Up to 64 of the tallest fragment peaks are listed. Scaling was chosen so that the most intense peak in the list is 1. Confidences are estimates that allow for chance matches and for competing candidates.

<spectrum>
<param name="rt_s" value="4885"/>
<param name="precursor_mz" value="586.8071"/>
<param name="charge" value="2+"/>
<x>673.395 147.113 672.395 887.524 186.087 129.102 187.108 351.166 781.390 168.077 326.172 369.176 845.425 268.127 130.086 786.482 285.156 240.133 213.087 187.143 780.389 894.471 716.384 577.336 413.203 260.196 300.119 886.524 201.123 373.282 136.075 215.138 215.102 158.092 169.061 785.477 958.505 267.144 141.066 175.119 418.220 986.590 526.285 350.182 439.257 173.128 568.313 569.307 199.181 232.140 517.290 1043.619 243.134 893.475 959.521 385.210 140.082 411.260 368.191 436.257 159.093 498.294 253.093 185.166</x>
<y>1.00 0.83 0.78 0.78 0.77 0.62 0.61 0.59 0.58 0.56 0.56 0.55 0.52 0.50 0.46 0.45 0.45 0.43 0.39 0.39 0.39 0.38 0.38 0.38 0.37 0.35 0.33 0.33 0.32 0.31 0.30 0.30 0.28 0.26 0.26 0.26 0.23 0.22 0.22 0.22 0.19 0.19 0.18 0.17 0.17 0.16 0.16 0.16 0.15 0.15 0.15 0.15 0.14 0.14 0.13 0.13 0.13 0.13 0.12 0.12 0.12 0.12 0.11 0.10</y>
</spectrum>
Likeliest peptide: DVIEQAVWGR (secure, 99%)
Molecular formula: C52H81N15O16
Mass error: +0.9 ppm
Backbone bonds with an ion: 7 of 9
Taxon: Cupriavidus metallidurans
Assignments: 158.092 is y1-17 | 159.093 is Imm-W | 175.119 is y1 | 187.108 is a2 | 215.102 is b2 | 232.140 is y2 | 350.182 is y6-17^2 | 418.220 is y3 | 517.290 is y4 | 716.384 is y6 | 845.425 is y7 | 958.505 is y8
Likely also present: QGVTLSPDLIK, 2+, precursor 585.84. Ions: 147.113 is y1 | 186.087 is b2 | 260.196 is y2 | 285.156 is b3 | 373.282 is y3 | 672.395 is y6 | 785.477 is y7 | 886.524 is y8

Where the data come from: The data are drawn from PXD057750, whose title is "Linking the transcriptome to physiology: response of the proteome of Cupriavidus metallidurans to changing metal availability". The sample was sourced from Cupriavidus metallidurans CH34. Conditions of this sample: medium: Tris-buffered mineral salt medium with sodium gluconate. Cleavage enzyme: trypsin. Measured on Orbitrap Exploris 480 (HCD).